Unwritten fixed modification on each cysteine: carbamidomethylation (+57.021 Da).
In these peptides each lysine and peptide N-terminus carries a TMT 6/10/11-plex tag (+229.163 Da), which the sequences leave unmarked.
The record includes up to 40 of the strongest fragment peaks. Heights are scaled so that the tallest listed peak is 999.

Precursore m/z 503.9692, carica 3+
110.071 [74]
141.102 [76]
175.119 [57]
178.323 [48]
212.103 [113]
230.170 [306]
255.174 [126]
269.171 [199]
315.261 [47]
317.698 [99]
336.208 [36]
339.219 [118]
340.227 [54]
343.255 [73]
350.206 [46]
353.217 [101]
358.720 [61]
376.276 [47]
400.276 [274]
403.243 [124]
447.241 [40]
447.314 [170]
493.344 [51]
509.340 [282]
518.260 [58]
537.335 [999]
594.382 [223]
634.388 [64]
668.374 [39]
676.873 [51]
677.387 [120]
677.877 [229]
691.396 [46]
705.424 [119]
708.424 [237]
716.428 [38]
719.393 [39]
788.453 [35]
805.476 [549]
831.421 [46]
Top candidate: IGHPAPNFKA (firm, 99%)
Theoretical neutral mass: 1508.8869 Da
Precursor mass error: -0.8 ppm
Bond coverage: 8 of 9
Protein match: Peroxiredoxin-1 (PRDX1, Q06830)
Precursor neutral mass: 1508.886 Da
Specificity: one end was not made by the enzyme
Order not fixed by the main ion series: K9-A10
Peaks accounted for:
* 110.071 = imm(H)
* 212.103 = internal PN
* 230.170 = whole tag
* 269.171 = b3 2+
* 315.261 = a1
* 317.698 = b4 2+
* 343.255 = b1
* 353.217 = b5 2+
* 400.276 = b2
* 403.243 = y5 2+
* 447.314 = y2
* 509.340 = a3
* 537.335 = b3
* 594.382 = y3
* 634.388 = b4
* 691.396 = y4-NH3
* 705.424 = b5
* 708.424 = y4
* 716.428 = internal PNFK
* 788.453 = y5-NH3
* 805.476 = y5

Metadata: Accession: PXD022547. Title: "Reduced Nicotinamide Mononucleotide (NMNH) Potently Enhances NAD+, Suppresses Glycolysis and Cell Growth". Species: Homo sapiens. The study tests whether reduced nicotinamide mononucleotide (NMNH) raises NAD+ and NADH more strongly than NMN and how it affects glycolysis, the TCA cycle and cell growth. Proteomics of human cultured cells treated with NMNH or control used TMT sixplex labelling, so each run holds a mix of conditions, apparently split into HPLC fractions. The peptides result from digestion with trypsin. Acquisition: HCD on Orbitrap Fusion Lumos.